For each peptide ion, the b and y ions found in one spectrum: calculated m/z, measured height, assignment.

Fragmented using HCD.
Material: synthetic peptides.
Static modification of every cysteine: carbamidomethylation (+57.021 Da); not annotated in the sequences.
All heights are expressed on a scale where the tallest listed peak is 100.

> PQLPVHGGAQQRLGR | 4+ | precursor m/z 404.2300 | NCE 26
173.116	1	y3++
175.119	1	y1
226.119	16	b2
232.140	1	y2
251.166	1	y4++
315.196	1	y5++
336.695	8	b6++
339.203	15	b3
345.224	2	y3
360.532	49	y10+++
365.206	2	b7++
379.225	1	y6++
393.555	3	y11+++
393.716	1	b8++
414.744	1	y7++
423.899	1	b12+++
425.906	42	y12+++
429.235	1	b9++
436.255	5	b4
443.254	9	y8++
461.593	1	b13+++
463.600	43	y13+++
471.765	100	y9++
480.600	1	b14+++
493.264	1	b10++
506.287	5	y14+++
535.324	14	b5
540.294	34	y10++
557.294	1	b11++
589.829	8	y11++
638.355	40	y12++
694.897	1	y13++
729.404	1	b7
786.426	1	b8

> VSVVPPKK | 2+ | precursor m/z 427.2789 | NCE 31
147.113	3	y1
187.108	19	b2
235.160	3	y4++
275.208	2	y2
284.694	1	y5++
286.176	8	b3
372.261	11	y3
377.745	1	y7++
385.245	1	b4
469.313	100	y4
568.382	18	y5
667.450	10	y6
754.482	27	y7

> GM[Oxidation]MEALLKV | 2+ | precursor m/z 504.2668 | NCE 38
118.086	17	y1
205.064	100	b2
246.181	100	y2
336.105	9	b3
359.265	26	y3
472.349	10	y4
543.386	21	y5
672.429	14	y6
803.470	19	y7

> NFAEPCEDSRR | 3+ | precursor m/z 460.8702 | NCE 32
175.119	14	y1
209.630	13	y3++
262.119	7	b2
267.143	2	y4++
331.664	2	y5++
333.156	3	b3
411.680	5	y6++
418.252	5	y3
460.206	100	y7++
524.727	24	y8++
533.279	1	y4
560.246	60	y9++
633.780	8	y10++
662.322	1	y5
822.352	1	y6
919.405	2	y7

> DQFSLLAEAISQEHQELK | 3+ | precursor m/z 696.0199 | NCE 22
147.113	1	y1
244.093	59	b2
260.197	2	y2
327.682	1	y5++
389.239	1	y3
391.161	11	b3
456.233	1	y7++
478.193	4	b4
499.749	2	y8++
556.291	1	y9++
591.277	1	b5
591.809	3	y10++
654.357	1	y5
656.331	7	y11++
691.849	27	y12++
704.361	3	b6
748.391	31	y13++
775.398	1	b7
783.400	1	y6
804.933	20	y14++
848.449	59	y15++
904.441	1	b8
911.458	1	y7
921.983	100	y16++
975.478	1	b9
998.490	4	y8
1111.574	1	y9
1182.611	1	y10
1311.654	1	y11
1382.691	1	y12

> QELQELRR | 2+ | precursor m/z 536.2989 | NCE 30
175.119	100	y1
258.108	38	b2
371.193	13	b3
407.748	73	y6++
444.304	12	y3
472.270	12	y7++
701.405	8	y5
897.479	12	b7

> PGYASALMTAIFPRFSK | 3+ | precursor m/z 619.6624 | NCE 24
147.113	8	y1
155.081	35	b2
317.687	5	y5++
318.145	24	b3
389.182	20	b4
391.221	18	y6++
447.763	13	y7++
476.214	7	b5
483.282	15	y8++
533.806	19	y9++
547.251	6	b6
599.326	19	y10++
634.367	56	y5
655.868	14	y11++
660.335	24	b7
691.387	15	y12++
734.903	71	y13++
770.421	66	y14++
781.436	57	y6
791.376	9	b8
851.953	72	y15++
855.937	11	b16++
880.464	100	y16++
894.520	34	y7
963.460	19	b10
965.557	17	y8
1066.604	16	y9

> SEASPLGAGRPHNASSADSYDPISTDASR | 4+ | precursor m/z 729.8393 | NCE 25
175.119	2	y1
217.082	2	b2
262.151	1	y2
288.119	2	b3
318.651	1	y6++
333.188	9	y3
375.151	13	b4
375.193	2	y7++
423.719	100	y8++
448.215	10	y4
449.225	2	b14+++
481.233	17	y9++
549.263	22	y5
562.765	1	y10++
569.268	2	b18+++
585.288	3	b6
636.295	98	y6
642.309	1	b7
673.334	2	b14++
690.975	11	b21+++
713.346	3	b8
716.850	2	b15++
723.326	11	b22+++
749.379	19	y7
760.366	2	b16++
795.885	4	b17++
846.432	59	y8
853.398	19	b18++
896.914	27	b19++
926.469	3	b10
961.458	17	y9
978.446	10	b20++
1035.959	80	b21++
1084.486	2	b22++

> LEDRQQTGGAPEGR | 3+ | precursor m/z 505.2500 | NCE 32
175.119	12	y1
229.622	42	y4++
232.140	17	y2
243.134	19	b2
265.140	3	y5++
361.183	7	y3
372.685	3	y8++
385.693	4	b6++
436.217	5	b7++
458.236	77	y4
464.728	7	b8++
493.239	11	b9++
514.262	4	b4
528.757	29	b10++
578.794	12	y11++
586.294	28	y6
636.308	100	y12++
641.805	6	b12++
642.321	14	b5
643.316	69	y7
700.829	62	y13++
744.363	25	y8
770.379	11	b6
928.448	13	b8
985.470	6	b9
1056.507	9	b10

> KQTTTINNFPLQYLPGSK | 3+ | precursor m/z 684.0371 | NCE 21
147.113	5	y1
358.208	3	b3
388.219	35	y4
396.716	6	y7++
451.241	21	b8++
501.303	8	y5
501.785	78	y9++
524.775	40	b9++
560.304	7	b5
573.301	7	b10++
575.319	10	y10++
629.843	5	b11++
664.366	20	y6
673.388	12	b6
693.872	5	b12++
775.404	16	b13++
787.431	9	b7
792.425	23	y7
831.946	5	b14++
901.474	34	b8
905.509	11	y8
1002.562	100	y9
1048.542	27	b9

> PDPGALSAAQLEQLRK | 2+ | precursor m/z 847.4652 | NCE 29
147.113	5	y1
213.087	8	b2
303.214	2	y2
367.161	4	b4
438.198	5	b5
544.357	5	y4
551.282	6	b6
673.399	3	y5
709.352	2	b8
741.425	100	y14++
774.412	4	b15++
780.389	4	b9
786.483	3	y6
798.939	3	y15++
908.447	2	b10
914.542	6	y7
985.579	12	y8
1056.616	9	y9
1143.648	19	y10
1256.732	8	y11
1327.769	2	y12
1481.844	4	y14

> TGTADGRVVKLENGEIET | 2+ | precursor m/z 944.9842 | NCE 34
159.076	23	b2
260.124	16	b3
446.188	9	b5
549.817	12	b11++
614.338	15	b12++
659.311	25	b7
699.870	16	b14++
758.379	25	b8
764.392	36	b15++
820.934	13	b16++
857.448	100	b9
885.455	21	b17++
985.543	61	b10
1032.521	14	y9
1098.627	26	b11
1227.669	33	b12
1527.776	20	b15

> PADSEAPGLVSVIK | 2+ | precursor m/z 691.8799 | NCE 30
147.113	16	y1
169.097	30	b2
260.197	12	y2
284.124	50	b3
371.156	17	b4
446.297	18	y4
500.199	24	b5
545.366	6	y5
571.236	35	b6
715.471	5	y7
812.524	100	y8
838.394	7	b9
883.561	39	y9
937.463	7	b10
1012.604	16	y10
1024.495	4	b11
1099.636	17	y11
1123.563	5	b12
1214.663	32	y12
1285.700	19	y13

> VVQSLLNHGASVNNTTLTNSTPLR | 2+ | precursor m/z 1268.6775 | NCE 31
175.119	29	y1
199.144	12	b2
327.203	36	b3
385.256	59	y3
414.235	42	b4
486.303	17	y4
527.319	36	b5
573.336	23	y5
640.403	33	b6
687.378	27	y6
754.446	18	b7
788.426	46	y7
891.505	75	b8
891.958	55	y17++
901.510	26	y8
948.526	30	b9
948.980	28	y18++
1002.558	37	y9
1005.522	21	y19++
1019.563	47	b10
1062.064	18	y20++
1103.605	21	y10
1105.580	29	y21++
1106.595	23	b11
1169.609	17	y22++
1205.664	16	b12
1217.648	18	y11
1219.143	8	y23++
1319.707	11	b13
1331.691	56	y12
1430.760	23	y13
1433.750	5	b14
1517.792	51	y14
1588.829	28	y15
1645.850	100	y16
1748.929	6	b17
1782.909	36	y17
1896.952	22	y18